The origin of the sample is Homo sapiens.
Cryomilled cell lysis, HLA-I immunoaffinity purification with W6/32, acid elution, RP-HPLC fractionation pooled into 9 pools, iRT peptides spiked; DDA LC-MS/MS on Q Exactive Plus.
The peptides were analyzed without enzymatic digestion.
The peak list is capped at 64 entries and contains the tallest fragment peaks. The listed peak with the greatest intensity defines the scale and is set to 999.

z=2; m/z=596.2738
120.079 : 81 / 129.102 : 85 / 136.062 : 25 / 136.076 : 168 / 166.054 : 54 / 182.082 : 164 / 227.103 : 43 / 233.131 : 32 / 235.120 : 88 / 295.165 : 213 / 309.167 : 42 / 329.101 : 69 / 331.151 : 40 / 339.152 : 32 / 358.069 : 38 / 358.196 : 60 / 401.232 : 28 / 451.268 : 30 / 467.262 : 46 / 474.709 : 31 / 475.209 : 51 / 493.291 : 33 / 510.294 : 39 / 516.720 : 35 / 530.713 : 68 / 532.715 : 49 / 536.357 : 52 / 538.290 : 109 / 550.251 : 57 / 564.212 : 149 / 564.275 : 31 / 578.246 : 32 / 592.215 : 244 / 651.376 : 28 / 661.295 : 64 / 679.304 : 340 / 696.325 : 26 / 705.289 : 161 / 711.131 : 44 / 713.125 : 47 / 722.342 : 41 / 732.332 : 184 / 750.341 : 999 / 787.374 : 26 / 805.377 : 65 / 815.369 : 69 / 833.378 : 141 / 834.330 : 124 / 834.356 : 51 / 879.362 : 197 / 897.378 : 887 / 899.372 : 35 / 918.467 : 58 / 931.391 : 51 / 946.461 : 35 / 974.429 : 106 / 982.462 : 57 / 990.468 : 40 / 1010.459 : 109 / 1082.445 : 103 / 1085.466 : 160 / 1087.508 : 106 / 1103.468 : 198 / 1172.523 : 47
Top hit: HPDVTEAM[+15.9949]LY
Reliability: 99%
Lower-ranked matches: none
Mass error: +4.4 ppm
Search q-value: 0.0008
Precursor neutral mass: 1190.533 Da
Residues whose order the peaks leave open: H1-P2, D3-E6
Fragment annotation: 136.076 is Y immonium, 182.082 is y1+, 235.120 is b2+, 295.165 is y2+, 331.151 is b6-H2O++, 564.275 is precursor-CH4SO++, 661.295 is b6-H2O+, 679.304 is b6+, 722.342 is a7+, 732.332 is b7-H2O+, 750.341 is b7+, 833.378 is b8-CH4SO+, 879.362 is b8-H2O+, 897.378 is b8+, 946.461 is b9-CH4SO+, 982.462 is a9+, 1010.459 is b9+